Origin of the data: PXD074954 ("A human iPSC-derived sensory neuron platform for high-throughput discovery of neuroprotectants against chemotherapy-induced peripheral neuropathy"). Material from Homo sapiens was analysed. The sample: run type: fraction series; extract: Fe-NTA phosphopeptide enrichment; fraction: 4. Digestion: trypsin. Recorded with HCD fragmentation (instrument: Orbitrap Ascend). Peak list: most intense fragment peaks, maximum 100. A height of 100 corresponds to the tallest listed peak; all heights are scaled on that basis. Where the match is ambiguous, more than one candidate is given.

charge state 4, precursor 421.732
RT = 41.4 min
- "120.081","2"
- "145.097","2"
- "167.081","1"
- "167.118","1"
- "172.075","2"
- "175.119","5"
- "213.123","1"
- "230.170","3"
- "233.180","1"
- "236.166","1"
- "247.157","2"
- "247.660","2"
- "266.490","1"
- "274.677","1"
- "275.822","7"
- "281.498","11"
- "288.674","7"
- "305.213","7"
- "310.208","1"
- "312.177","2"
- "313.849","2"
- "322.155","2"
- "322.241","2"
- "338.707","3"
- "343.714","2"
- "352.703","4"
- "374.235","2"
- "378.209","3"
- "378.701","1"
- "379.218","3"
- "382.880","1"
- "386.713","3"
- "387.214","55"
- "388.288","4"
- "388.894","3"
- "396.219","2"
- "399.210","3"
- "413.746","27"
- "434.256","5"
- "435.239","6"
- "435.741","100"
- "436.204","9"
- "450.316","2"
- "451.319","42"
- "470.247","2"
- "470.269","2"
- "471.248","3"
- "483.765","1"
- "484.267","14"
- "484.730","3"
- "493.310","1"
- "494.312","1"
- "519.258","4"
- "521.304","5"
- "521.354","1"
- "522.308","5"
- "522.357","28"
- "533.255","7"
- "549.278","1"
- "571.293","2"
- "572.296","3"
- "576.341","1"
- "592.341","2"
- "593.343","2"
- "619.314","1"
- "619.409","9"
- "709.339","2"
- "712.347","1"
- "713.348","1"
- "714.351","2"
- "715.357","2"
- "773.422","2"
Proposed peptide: (+304.21)-DRQS(+79.97)PPPAK(+304.21) (high, 99%)
Modified residues: a TMTpro tag on the N-terminus, phosphorylation on S4 and a TMTpro tag on K9 | Chemical formula: C58[13C]14H121N16[15N]4O23P | Calculated monoisotopic mass: 1682.9002 Da | Cleavages seen: 7 of 8 | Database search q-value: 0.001 | Source protein: Zinc finger CCCH domain-containing protein 18 (ZC3H18, Q86VM9) | Taxon: Homo sapiens | Observed mass: 1682.899 Da | Order not shown by the fragments: D1-R2
Matched peaks: b2++ at 288.67; tag ion at 305.21; y3++ at 310.21; b3++ at 352.70; b4-H3PO4++ at 387.21; b5-H3PO4++ at 435.74; b4++ at 436.20; y1 at 451.32; b6-H3PO4++ at 484.27; b5++ at 484.73; y2 at 522.36; b6++ at 533.26; b2 at 576.34; y3 at 619.41; b4-H3PO4 at 773.42